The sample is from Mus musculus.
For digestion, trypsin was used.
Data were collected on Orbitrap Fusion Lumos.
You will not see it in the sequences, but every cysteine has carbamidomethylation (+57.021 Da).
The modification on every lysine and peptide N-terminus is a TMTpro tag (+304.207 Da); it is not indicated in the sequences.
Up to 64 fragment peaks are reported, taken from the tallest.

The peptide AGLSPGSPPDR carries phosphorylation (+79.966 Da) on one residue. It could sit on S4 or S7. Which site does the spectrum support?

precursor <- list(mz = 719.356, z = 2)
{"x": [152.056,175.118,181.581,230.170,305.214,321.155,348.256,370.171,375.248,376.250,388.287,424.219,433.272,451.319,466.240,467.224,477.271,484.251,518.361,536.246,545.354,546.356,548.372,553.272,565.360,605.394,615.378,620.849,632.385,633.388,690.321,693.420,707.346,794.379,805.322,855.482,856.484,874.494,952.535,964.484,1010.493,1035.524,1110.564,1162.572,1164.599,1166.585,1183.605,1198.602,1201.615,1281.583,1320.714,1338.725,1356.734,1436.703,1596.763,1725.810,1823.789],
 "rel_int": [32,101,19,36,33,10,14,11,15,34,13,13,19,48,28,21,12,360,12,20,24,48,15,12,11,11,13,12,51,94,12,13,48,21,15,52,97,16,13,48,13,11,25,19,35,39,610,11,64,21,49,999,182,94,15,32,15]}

Assigned site S7: AGLSPGS[Phospho]PPDR. Evidence: b4 at 633.388 and y7 at 805.322. Fits S7. Does not fit S4.

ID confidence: 0.99
Explained peaks: 484.251 y4, 175.118 y1, 856.484 b7-H3PO4, 633.388 b4, 707.346 y7-H3PO4, 964.484 y10-H3PO4, 546.356 b3, 376.250 b1, 305.214 tag ion, 466.240 y4-H2O, 794.379 y8-H3PO4, 467.224 y4-NH3, 433.272 b2, 805.322 y7, 348.256 a1, 615.378 b4-H2O, 553.272 y5-H3PO4, 518.361 a3, 605.394 a4, 370.171 y3-NH3